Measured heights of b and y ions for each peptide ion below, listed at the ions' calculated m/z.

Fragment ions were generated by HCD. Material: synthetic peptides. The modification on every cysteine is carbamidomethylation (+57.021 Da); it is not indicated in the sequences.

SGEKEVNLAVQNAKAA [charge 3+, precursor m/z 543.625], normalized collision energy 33
> 145.061 589 [b2]
> 161.092 1163 [y2]
> 237.637 65 [y5++]
> 266.124 37 [b5++]
> 274.103 445 [b3]
> 289.187 2971 [y3]
> 301.666 1342 [y6++]
> 315.658 160 [b6++]
> 351.201 1134 [y7++]
> 360.224 1869 [y4]
> 372.680 4678 [b7++]
> 386.719 102 [y8++]
> 402.198 618 [b4]
> 429.222 3242 [b8++]
> 464.740 1001 [b9++]
> 474.267 4019 [y5]
> 531.241 1272 [b5]
> 578.304 142 [b11++]
> 602.326 4177 [y6]
> 630.309 2224 [b6]
> 635.325 123 [b12++]
> 670.844 204 [b13++]
> 701.394 4761 [y7]
> 744.352 10000 [b7]
> 770.410 294 [b15++]
> 772.431 1725 [y8]
> 857.436 3372 [b8]
> 885.515 175 [y9]
> 928.473 2593 [b9]
> 999.558 78 [y10]
> 1027.542 438 [b10]
> 1155.600 46 [b11]
> 1340.680 48 [b13]

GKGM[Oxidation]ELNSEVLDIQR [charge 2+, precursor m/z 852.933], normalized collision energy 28
> 175.119 5781 [y1]
> 186.124 2942 [b2]
> 243.145 685 [b3]
> 303.178 1666 [y2]
> 390.181 897 [b4]
> 416.262 7070 [y3]
> 519.223 1934 [b5]
> 531.289 3787 [y4]
> 632.307 2413 [b6]
> 644.373 5059 [y5]
> 743.441 3103 [y6]
> 824.422 836 [y14++]
> 872.484 2325 [y7]
> 959.516 4778 [y8]
> 962.425 672 [b9]
> 1061.493 1527 [b10]
> 1073.559 10000 [y9]
> 1174.577 787 [b11]
> 1186.643 4358 [y10]
> 1289.604 2390 [b12]
> 1315.685 2407 [y11]

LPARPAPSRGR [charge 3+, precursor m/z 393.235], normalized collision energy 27
> 175.119 321 [y1]
> 194.624 98 [y3++]
> 211.144 316 [b2]
> 232.140 239 [y2]
> 286.667 412 [y5++]
> 303.690 138 [b6++]
> 370.712 1945 [y7++]
> 438.282 390 [b4]
> 448.762 165 [y8++]
> 473.783 340 [b9++]
> 475.274 169 [y4]
> 484.281 1622 [y9++]
> 502.293 272 [b10++]
> 532.807 10000 [y10++]
> 572.326 256 [y5]
> 606.372 237 [b6]
> 740.416 295 [y7]

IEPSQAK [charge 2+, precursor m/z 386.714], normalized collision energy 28
> 147.113 1493 [y1]
> 218.150 311 [y2]
> 243.134 3179 [b2]
> 265.650 2413 [y5++]
> 346.208 240 [y3]
> 433.241 883 [y4]
> 530.293 10000 [y5]
> 659.336 880 [y6]

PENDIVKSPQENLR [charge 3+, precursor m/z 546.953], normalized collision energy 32
> 175.119 1091 [y1]
> 227.103 3474 [b2]
> 288.203 315 [y2]
> 330.177 108 [y5++]
> 341.146 978 [b3]
> 378.704 6333 [y6++]
> 402.246 1107 [y3]
> 422.220 1564 [y7++]
> 442.230 1577 [b8++]
> 456.173 3284 [b4]
> 486.267 2155 [y8++]
> 490.756 223 [b9++]
> 531.289 2192 [y4]
> 535.801 1608 [y9++]
> 554.785 123 [b10++]
> 569.257 2003 [b5]
> 592.343 1167 [y10++]
> 649.857 1360 [y11++]
> 659.347 1946 [y5]
> 668.325 1272 [b6]
> 706.878 5005 [y12++]
> 756.400 10000 [y6]
> 771.400 3633 [y13++]
> 796.420 402 [b7]
> 843.432 8164 [y7]
> 883.452 481 [b8]
> 971.527 3850 [y8]
> 980.505 130 [b9]
> 1070.595 1479 [y9]

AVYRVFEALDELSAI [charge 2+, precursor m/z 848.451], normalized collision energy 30
> 132.102 1985 [y1]
> 171.113 810 [b2]
> 203.139 2477 [y2]
> 290.171 1389 [y3]
> 334.176 198 [b3]
> 403.255 376 [y4]
> 433.232 478 [b7++]
> 468.751 2421 [b8++]
> 490.277 864 [b4]
> 525.293 1493 [b9++]
> 582.806 3340 [b10++]
> 589.346 1337 [b5]
> 647.325 1796 [y6]
> 647.327 1796 [b11++]
> 736.414 3218 [b6]
> 747.385 1091 [b13++]
> 831.446 231 [y8]
> 865.457 5220 [b7]
> 936.494 6602 [b8]
> 960.488 216 [y9]
> 1049.578 7256 [b9]
> 1164.605 6821 [b10]
> 1293.647 10000 [b11]
> 1406.731 2864 [b12]
> 1493.763 932 [b13]
> 1564.801 385 [b14]

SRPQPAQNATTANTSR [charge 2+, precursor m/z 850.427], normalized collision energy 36
> 175.119 3623 [y1]
> 244.140 6606 [b2]
> 262.151 967 [y2]
> 469.252 1423 [b4]
> 475.744 1140 [b9++]
> 616.305 3904 [y12++]
> 728.861 1021 [y14++]
> 750.374 897 [y7]
> 821.411 1436 [y8]
> 935.454 3157 [y9]
> 1063.513 971 [y10]
> 1134.550 999 [y11]
> 1152.576 911 [b11]
> 1231.603 10000 [y12]
> 1456.714 5215 [y14]

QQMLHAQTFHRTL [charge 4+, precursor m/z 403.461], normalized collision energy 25
> 132.102 138 [y1]
> 233.150 470 [y2]
> 257.124 379 [b2]
> 263.658 2937 [y4++]
> 337.193 890 [y5++]
> 355.176 645 [b6++]
> 370.865 10000 [y9+++]
> 387.716 1445 [y6++]
> 389.251 3828 [y3]
> 408.560 6982 [y10+++]
> 419.205 139 [b7++]
> 452.240 6094 [y11+++]
> 460.231 115 [b11+++]
> 487.264 8613 [y8++]
> 493.914 1942 [b12+++]
> 526.310 8711 [y4]
> 555.794 9619 [y9++]
> 612.336 2395 [y10++]
> 673.378 2170 [y5]
> 677.856 884 [y11++]
> 709.345 149 [b6]
> 774.426 2435 [y6]
> 902.484 897 [y7]
> 973.521 849 [y8]

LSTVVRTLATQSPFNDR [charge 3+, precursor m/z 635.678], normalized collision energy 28
> 175.119 1881 [y1]
> 201.123 3577 [b2]
> 290.146 608 [y2]
> 324.659 3960 [y5++]
> 368.175 1799 [y6++]
> 521.816 533 [b10++]
> 551.257 1354 [y4]
> 629.362 1495 [b12++]
> 648.310 10000 [y5]
> 703.363 1450 [y12++]
> 735.342 7148 [y6]
> 752.897 2220 [y13++]
> 802.431 2522 [y14++]
> 852.955 5806 [y15++]
> 863.401 1930 [y7]
> 870.541 1077 [b8]
> 896.471 5947 [y16++]
> 941.578 1761 [b9]
> 964.448 846 [y8]
> 1042.625 953 [b10]
> 1170.684 645 [b11]
> 1257.716 734 [b12]

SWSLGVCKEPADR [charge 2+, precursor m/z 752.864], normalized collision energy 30
> 175.119 4666 [y1]
> 274.119 5347 [b2]
> 361.151 3354 [b3]
> 438.206 754 [y7++]
> 458.236 7319 [y4]
> 487.740 595 [y8++]
> 516.251 2864 [y9++]
> 531.256 932 [b5]
> 572.793 3477 [y10++]
> 587.278 2673 [y5]
> 616.309 7783 [y11++]
> 630.325 624 [b6]
> 709.348 1564 [y12++]
> 715.373 2463 [y6]
> 875.404 8027 [y7]
> 974.472 2211 [y8]
> 1031.494 10000 [y9]
> 1047.493 1879 [b9]
> 1144.578 2600 [y10]
> 1231.610 5176 [y11]
> 1330.610 837 [b12]